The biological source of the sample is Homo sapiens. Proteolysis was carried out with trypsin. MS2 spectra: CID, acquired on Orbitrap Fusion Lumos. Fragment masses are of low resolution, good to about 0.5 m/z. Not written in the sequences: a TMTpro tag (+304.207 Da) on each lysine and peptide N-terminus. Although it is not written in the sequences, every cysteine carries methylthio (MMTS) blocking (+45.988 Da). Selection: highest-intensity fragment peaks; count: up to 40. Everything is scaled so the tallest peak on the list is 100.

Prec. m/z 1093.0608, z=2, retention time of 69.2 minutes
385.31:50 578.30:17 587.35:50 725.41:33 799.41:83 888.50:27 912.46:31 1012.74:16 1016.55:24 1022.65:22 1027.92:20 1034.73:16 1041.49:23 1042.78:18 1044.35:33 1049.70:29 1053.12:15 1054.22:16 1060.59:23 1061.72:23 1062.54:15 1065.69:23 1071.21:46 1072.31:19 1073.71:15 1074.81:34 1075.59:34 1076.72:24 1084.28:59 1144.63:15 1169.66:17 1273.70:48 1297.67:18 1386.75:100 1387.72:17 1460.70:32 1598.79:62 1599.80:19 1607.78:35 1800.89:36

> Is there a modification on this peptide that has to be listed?
None.

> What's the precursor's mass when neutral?
Neutral mass = 2 × (m/z − 1.00728) = 2184.107 Da.

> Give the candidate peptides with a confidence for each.
SSVFYQQELPDSDLPR [0.99]

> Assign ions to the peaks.
385.31  y(3)
578.30  b(3)
587.35  y(5)
725.41  b(4)
799.41  y(7)
888.50  b(5)
912.46  y(8)
1016.55  b(6)
1041.49  y(9)
1084.28  prec-H2O²⁺
1144.63  b(7)
1169.66  y(10)
1273.70  b(8)
1297.67  y(11)
1386.75  b(9)
1387.72  b(9) M+1
1460.70  y(12)
1598.79  b(11)
1599.80  b(11) M+1
1607.78  y(13)
1800.89  b(13)

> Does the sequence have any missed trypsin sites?
It has none.